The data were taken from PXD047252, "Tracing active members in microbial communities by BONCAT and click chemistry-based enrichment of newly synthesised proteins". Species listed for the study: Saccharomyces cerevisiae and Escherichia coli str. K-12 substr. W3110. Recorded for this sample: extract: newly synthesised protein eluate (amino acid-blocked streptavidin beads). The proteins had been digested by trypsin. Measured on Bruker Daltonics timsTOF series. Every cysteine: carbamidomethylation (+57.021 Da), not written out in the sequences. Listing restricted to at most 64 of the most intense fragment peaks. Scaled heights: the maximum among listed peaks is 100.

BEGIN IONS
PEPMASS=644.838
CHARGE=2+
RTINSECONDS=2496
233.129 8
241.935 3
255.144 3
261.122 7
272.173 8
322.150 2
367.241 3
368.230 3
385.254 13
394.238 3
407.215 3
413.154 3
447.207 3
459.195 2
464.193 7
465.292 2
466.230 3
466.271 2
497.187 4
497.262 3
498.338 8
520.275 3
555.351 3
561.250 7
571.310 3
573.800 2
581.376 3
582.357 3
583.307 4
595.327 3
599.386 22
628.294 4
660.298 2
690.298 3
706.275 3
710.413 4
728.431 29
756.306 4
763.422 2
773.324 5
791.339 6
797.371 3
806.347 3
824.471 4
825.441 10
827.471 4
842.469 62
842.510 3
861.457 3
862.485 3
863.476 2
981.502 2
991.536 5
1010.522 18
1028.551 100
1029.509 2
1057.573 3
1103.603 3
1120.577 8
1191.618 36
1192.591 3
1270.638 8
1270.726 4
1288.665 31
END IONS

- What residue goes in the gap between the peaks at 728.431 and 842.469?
  Difference 114.038, in line with asparagine (N) (residue mass 114.043).

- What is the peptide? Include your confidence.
  PYWNETILPR
How sure: 99%

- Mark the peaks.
  1028.551 [y8+], 842.469 [y7+], 1191.618 [y9+], 1288.665 [prec+], 728.431 [y6+], 599.386 [y5+], 1010.522 [y8-H2O+], 385.254 [y3+], 825.441 [y7-NH3+], 233.129 [a2+], 498.338 [y4+], 272.173 [y2+], 464.193 [internal YWN], 561.250 [b4+], 261.122 [b2+], 791.339 [b6+], 773.324 [b6-H2O+], 710.413 [y6-H2O+], 824.471 [y7-H2O+], 255.144 [y2-NH3+], 690.298 [b5+], 447.207 [b3+], 368.230 [y3-NH3+], 582.357 [y5-NH3+], 581.376 [y5-H2O+]